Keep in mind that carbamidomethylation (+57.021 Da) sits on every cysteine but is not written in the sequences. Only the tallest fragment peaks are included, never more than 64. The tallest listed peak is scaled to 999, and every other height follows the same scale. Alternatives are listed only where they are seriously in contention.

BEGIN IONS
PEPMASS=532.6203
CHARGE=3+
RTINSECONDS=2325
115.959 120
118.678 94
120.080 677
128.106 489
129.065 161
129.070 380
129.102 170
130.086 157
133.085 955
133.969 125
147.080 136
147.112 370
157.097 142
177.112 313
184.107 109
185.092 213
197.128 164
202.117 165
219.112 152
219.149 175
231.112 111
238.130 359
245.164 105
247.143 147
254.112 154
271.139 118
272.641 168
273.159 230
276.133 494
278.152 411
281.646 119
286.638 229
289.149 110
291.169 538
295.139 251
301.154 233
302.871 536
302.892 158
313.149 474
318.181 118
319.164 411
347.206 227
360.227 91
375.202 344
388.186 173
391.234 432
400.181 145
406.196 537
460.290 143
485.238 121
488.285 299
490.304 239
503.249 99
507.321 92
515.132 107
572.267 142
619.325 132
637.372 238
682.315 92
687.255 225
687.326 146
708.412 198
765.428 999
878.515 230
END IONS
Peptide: [Acetyl]-LYSPSQIGAFVLMK (prob. 85%)
PTMs: acetylation on the N-terminus; Chemical formula: C75H118N16O20S; Monoisotopic mass: 1594.8429 Da; Precursor mass error: -2.4 ppm; Explained intensity: 60%; Bond coverage: 11 of 13; Protein match: Stress-70 protein, mitochondrial (Hspa9, P38647); Protein positions: 160-173; Organism: Mus musculus; Residues whose order the peaks leave open: L1-Y2, S5-Q6
Fragment annotation: 765.428: y(7); 120.080: immonium F; 291.169: a(2); 406.196: b(3); 276.133: GAF internal; 128.106: a(1); 313.149: PSQ internal; 391.234: y(3); 278.152: y(2); 319.164: b(2); 147.112: y(1); 375.202: GAFV internal; 295.139: PSQ-H2O internal; 490.304: y(4); 637.372: y(5); 301.154: b(2)-H2O; 878.515: y(8); 185.092: SP internal; 708.412: y(6); 219.149: FV-CO internal; 388.186: b(3)-H2O; 129.102: y(1)-H2O; 129.065: GA internal; 130.086: y(1)-NH3; 219.112: AF internal; 247.143: FV internal; 400.181: SPSQ internal; 157.097: SP-CO internal; 572.267: b(5)-H2O; 485.238: b(4)-H2O; 318.181: AFV internal; 503.249: b(4); 360.227: FVL internal

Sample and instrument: Source species: Mus musculus. Sample conditions: treatment: anti-DBT antibody pull-down. Digestion was done with trypsin. Acquired on Q Exactive with HCD.